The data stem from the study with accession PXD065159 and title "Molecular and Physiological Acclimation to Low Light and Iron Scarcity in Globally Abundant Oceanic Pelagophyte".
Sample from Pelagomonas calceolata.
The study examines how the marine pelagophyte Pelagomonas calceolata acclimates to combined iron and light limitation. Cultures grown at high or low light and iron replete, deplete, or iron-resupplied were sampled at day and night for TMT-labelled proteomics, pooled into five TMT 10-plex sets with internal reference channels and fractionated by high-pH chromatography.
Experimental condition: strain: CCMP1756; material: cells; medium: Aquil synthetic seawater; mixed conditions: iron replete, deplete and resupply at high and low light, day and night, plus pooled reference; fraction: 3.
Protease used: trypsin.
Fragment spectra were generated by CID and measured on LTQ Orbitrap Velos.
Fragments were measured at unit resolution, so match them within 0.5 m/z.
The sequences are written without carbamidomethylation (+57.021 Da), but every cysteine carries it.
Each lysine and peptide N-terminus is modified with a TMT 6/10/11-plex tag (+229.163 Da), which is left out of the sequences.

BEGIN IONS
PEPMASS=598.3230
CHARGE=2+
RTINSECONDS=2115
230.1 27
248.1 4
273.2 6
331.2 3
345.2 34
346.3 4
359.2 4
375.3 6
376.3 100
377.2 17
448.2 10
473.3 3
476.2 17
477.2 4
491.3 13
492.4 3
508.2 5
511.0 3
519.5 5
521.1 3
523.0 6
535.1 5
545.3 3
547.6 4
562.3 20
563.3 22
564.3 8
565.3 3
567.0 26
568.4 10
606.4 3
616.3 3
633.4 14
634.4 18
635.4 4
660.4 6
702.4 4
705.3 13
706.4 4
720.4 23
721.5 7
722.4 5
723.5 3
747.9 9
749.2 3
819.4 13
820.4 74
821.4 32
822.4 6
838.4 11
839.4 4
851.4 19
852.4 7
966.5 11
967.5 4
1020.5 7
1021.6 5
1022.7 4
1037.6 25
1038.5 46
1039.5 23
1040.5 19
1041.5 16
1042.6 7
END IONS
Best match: DMSAADK (confidence 0.99)
Modifications: only the fixed ones
Chemical formula: C44[13C]8H88N10[15N]2O17S
Theoretical neutral mass: 1194.6320 Da
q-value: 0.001
Observed mass: 1194.631 Da
Marked peaks: {"376.3": "y1", "820.4": "b6", "345.2": "b1", "821.4": "b6 13C", "720.4": "y5", "563.3": "b3", "562.3": "y3", "851.4": "y6", "634.4": "b4", "377.2": "y1 13C", "476.2": "b2", "633.4": "y4", "491.3": "y2", "705.3": "b5", "448.2": "a2", "564.3": "b3 13C", "721.5": "y5 13C", "852.4": "y6 13C", "477.2": "b2 13C", "359.2": "y1-NH3", "635.4": "b4 13C", "702.4": "y5-H2O", "706.4": "b5 13C", "492.4": "y2 13C", "473.3": "y2-H2O"}